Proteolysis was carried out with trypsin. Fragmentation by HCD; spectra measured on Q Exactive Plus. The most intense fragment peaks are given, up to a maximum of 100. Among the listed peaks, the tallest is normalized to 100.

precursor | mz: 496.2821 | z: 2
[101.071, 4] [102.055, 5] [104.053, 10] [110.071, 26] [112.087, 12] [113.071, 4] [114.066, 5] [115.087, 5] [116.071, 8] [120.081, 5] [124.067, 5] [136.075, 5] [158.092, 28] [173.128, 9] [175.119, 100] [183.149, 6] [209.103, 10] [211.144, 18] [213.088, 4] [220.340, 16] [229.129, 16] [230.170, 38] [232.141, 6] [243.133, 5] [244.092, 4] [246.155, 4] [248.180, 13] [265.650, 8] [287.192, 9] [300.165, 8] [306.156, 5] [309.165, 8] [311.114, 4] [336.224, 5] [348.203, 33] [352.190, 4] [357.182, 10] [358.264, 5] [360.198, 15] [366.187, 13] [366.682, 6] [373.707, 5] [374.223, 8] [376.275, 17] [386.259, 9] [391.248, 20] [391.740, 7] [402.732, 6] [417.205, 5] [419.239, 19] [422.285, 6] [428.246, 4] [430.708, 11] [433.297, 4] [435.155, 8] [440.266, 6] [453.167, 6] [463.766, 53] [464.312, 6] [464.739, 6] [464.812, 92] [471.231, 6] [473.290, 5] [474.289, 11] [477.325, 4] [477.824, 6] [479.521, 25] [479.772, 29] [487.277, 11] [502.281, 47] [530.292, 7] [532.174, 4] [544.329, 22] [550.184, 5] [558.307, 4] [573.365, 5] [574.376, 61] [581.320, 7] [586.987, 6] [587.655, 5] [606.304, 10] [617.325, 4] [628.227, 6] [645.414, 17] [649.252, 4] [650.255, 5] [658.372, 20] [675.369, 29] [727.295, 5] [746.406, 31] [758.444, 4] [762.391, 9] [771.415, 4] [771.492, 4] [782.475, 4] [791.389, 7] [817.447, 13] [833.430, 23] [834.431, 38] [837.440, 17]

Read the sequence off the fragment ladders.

For precursor m/z 496.2821 and charge 2+: neutral mass 990.550 Da.

y ions, from the C-terminus, starting at water plus a proton (19.018):
y1 175.119: +156.101 = R
y2 246.155: +71.036 = A
y? 606.304: +360.149 = residues left unassigned
End of the y ladder to MH+: 385.25 = maybe R, or G + V, after taking off the terminal +229.16; order not shown

Stepping through the b ions from the N-terminus, beginning from a proton (1.007):
b1 287.192: +286.185 = G with the terminal +229.16
b2 386.259: +99.067 = V
b3 473.290: +87.031 = S
b4 544.329: +71.039 = A
b5 675.369: +131.040 = M
b6 746.406: +71.037 = A
b7 817.447: +71.041 = A
(MH+ - H2O) less the final b ion: 156.10 = R

Spectrum assigned to [TMT6plex]-GVSAMAAR (calc. 990.548 Da).

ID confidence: confident
Interpreted peaks: 104.053 immonium M; 112.087 immonium R-NH3; 158.092 y1-NH3; 175.119 y1; 229.129 y2-NH3; 230.170 intact tag; 246.155 y2; 287.192 b1; 300.165 y3-NH3; 358.264 a2; 386.259 b2; 473.290 b3; 487.277 parent-H2O(2+); 544.329 b4; 606.304 y6; 675.369 b5; 746.406 b6; 817.447 b7